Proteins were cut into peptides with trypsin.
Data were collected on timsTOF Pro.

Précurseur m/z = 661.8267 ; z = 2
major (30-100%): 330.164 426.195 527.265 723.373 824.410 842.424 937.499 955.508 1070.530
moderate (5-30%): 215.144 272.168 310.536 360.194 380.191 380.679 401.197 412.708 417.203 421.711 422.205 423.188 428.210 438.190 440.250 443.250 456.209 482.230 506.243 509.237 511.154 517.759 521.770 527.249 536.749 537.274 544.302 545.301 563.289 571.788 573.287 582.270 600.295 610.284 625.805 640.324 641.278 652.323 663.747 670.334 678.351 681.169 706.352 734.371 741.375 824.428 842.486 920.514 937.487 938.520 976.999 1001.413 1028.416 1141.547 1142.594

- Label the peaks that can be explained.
  y5+ (582.27), b5+ (426.20), b6+ (527.25), b8+ (741.38), b9+ (842.42), b10+ (955.51), b11+ (1070.53), b6-H2O+ (509.24), b7-H2O+ (610.28), b8-H2O+ (723.37), b9-H2O+ (824.41), b10-H2O+ (937.50), TLD internal (330.16), LTLD internal (443.25), PDAAT internal (456.21)

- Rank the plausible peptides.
  APDAATTLTLDAY
Certainty: 0.98